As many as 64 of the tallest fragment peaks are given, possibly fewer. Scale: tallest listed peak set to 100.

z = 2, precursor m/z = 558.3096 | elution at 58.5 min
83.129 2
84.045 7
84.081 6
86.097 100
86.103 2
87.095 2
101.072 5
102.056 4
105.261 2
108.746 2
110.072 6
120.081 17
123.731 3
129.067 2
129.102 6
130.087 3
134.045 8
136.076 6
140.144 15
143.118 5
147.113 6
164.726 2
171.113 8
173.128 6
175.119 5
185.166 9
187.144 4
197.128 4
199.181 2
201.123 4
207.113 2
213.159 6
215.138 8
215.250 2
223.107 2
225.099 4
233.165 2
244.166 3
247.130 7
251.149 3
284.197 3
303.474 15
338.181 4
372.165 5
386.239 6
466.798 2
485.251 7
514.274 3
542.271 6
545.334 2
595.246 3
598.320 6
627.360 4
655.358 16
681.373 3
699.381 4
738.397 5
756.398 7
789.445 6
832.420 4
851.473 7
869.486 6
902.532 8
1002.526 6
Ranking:
- IGLFSHITLD (98%)
Elemental formula: C52H82N12O15 | Calculated mass: 1114.6023 Da | Mass error: +2.1 ppm | Cleavages seen: 7 of 9 | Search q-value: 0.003 | Measured neutral mass: 1114.605 Da | Specificity: one end was not made by the enzyme | Stretches of unproven order: F4-S5, I7-T8
Annotation: y(1) (134.05) | y(2) (247.13) | y(5) (598.32) | y(7) (832.42) | y(9) (1002.53) | b(2) (171.11) | b(3) (284.20) | b(6) (655.36) | b(8) (869.49) | b(8)-H2O (851.47) | a(2) (143.12) | a(6) (627.36) | internal-IT-CO (187.14) | internal-IT-H2O (197.13) | internal-IT (215.14) | internal-SH (225.10) | internal-HI (251.15) | internal-SHI (338.18) | internal-FSH (372.17) | internal-LFSH (485.25) | imm(L/I) (86.10) | imm(H) (110.07) | imm(F) (120.08)

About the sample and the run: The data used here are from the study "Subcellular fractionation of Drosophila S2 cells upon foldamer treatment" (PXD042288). Organism of origin: Drosophila melanogaster. Conditions of this sample: material: cultured cells; medium: Schneider's Drosophila medium; time: 48 h. The sample was digested using trypsin. The mass spectrometer used was Q Exactive HF, with HCD as the fragmentation method.